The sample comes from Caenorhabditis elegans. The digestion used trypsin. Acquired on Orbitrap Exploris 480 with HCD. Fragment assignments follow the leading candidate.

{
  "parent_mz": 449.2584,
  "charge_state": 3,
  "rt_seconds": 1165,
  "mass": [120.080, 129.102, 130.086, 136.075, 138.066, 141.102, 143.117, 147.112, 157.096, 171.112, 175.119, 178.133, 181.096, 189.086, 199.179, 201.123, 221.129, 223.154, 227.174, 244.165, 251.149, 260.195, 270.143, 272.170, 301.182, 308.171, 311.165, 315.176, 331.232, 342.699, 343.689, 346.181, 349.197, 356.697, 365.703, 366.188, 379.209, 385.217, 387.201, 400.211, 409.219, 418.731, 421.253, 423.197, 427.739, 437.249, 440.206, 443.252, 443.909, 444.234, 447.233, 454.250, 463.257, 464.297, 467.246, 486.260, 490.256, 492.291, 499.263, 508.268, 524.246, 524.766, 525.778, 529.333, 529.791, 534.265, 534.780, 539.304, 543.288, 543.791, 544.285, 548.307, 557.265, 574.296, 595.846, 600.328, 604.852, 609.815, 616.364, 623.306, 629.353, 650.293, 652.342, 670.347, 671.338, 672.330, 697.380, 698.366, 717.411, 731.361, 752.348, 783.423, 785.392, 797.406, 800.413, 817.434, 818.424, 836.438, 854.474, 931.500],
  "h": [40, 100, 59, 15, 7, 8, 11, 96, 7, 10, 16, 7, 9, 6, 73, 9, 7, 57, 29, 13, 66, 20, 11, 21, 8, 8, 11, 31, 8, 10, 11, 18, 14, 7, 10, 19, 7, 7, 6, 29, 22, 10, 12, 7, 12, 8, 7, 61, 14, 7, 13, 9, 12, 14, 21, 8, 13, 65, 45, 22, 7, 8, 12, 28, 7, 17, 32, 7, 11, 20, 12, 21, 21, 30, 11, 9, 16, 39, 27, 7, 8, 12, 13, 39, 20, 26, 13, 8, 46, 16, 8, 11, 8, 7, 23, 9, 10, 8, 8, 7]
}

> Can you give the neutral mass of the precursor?
The m/z less the proton mass (1.00728), all multiplied by 3, is 1344.753 Da.

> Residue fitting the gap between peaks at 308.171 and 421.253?
The gap is 113.082, which matches leucine or isoleucine (L/I), residue mass 113.084.

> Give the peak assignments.
147.112 -> y1, 260.195 -> y2, 331.232 -> y3, 529.333 -> y5, 616.364 -> y6, 717.411 -> y7, 854.474 -> y8, 427.739 -> y8++, 463.257 -> y9++, 548.307 -> y11++, 604.852 -> y12++, 251.149 -> b2, 308.171 -> b3, 421.253 -> b4, 492.291 -> b5, 629.353 -> b6, 315.176 -> b6++, 365.703 -> b7++, 817.434 -> b8, 409.219 -> b8++, 508.268 -> b10++, 543.791 -> b11++, 600.328 -> b12++, 129.102 -> y1-H2O, 130.086 -> y1-NH3, 418.731 -> y8-H2O++, 454.250 -> y9-H2O++, 539.304 -> y11-H2O++, 595.846 -> y12-H2O++, 356.697 -> b7-H2O++, 400.211 -> b8-H2O++, 499.263 -> b10-H2O++, 534.780 -> b11-H2O++, 223.154 -> a2, 464.297 -> a5, 443.252 -> p-H2O+++, 143.117 -> internal LG-CO, 171.112 -> internal LG, 189.086 -> internal TS, 270.143 -> internal PTA, 379.209 -> internal GIAH, 423.197 -> internal HTSP

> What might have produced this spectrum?
HLGIAHTSPTALK
Chance of being right: 99%

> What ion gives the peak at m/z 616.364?
Ion y6 is the peak at m/z 616.364: the last 6 residues (SPTALK), charge 1+.